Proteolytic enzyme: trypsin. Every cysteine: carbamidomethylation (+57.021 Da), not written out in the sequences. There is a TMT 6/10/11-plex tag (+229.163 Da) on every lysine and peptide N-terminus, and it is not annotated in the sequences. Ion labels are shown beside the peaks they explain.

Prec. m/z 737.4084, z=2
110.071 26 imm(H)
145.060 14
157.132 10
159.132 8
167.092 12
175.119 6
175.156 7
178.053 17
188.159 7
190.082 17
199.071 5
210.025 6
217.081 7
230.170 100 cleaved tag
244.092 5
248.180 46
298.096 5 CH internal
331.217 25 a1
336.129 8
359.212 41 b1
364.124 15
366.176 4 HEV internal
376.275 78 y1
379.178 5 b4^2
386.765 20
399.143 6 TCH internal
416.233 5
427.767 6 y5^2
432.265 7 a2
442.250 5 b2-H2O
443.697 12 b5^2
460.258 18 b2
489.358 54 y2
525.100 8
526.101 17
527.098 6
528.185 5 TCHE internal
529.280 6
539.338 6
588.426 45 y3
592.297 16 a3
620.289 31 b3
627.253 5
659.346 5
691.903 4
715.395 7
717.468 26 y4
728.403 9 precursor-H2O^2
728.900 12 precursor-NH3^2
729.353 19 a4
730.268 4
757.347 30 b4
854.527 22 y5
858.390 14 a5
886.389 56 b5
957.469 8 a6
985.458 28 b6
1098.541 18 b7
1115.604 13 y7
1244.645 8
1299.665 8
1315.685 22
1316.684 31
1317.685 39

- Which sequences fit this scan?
    ETCHEVLK (prob. 99%)

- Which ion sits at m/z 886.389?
  What appears at m/z 886.389 is b5, namely the first 5 residues (ETCHE), charge 1+.

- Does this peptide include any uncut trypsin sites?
  It has none.